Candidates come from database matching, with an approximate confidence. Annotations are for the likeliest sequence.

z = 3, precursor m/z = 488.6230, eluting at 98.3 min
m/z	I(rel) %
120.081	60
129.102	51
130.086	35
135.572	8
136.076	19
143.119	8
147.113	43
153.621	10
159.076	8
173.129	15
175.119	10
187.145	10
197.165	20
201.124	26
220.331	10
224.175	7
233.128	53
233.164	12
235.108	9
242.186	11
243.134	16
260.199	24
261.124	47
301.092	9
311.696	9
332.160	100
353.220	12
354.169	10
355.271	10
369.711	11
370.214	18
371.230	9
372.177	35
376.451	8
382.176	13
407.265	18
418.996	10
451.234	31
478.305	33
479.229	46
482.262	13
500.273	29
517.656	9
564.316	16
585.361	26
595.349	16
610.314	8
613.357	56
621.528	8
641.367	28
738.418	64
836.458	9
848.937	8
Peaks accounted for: 147.11 is y(1); 260.20 is y(2); 407.27 is y(3); 478.31 is y(4); 641.37 is y(5); 738.42 is y(6); 369.71 is y(6)^2; 242.19 is b(2); 371.23 is b(3); 500.27 is b(4); 613.36 is b(5); 129.10 is y(1)-H2O; 130.09 is y(1)-NH3; 224.18 is b(2)-H2O; 353.22 is b(3)-H2O; 482.26 is b(4)-H2O; 595.35 is b(5)-H2O; 585.36 is a(5); 233.13 is int(PY-CO); 235.11 is int(YA); 243.13 is int(LE); 261.12 is int(PY); 332.16 is int(PYA); 354.17 is int(LEE-H2O); 372.18 is int(LEE); 382.18 is int(YAF); 479.23 is int(PYAF); 120.08 is Imm-F; 136.08 is Imm-Y
Putative peptide: KLEEILPYAFIK - very strong
Chemical formula: C72H114N14O18 | Theoretical neutral mass: 1462.8436 Da | Precursor error: +2.5 ppm | Bond coverage: 10 of 11 | Precursor neutral mass: 1462.847 Da | Stretches of unproven order: K1-L2

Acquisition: A chain-elongating enrichment culture dominated by Clostridium kluyveri was grown in batch bioreactors with ethanol as the only substrate (or with added acetate or butyrate) to test whether the catabolic stoichiometry shifts, for example to direct ethanol-to-hexanoate conversion. Whole-cell shotgun proteomics compared biomass from the inoculum with samples taken at the start of later metabolic phases of the ethanol-only batch, each injected in technical replicate. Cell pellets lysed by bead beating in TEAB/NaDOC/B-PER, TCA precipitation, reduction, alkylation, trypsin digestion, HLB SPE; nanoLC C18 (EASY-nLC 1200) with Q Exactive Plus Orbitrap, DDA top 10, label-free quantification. Sample details: organism: Clostridium kluyveri-dominated enrichment culture; material: cell pellet; medium: mineral medium. The digestion used trypsin. Method used for fragmentation: HCD.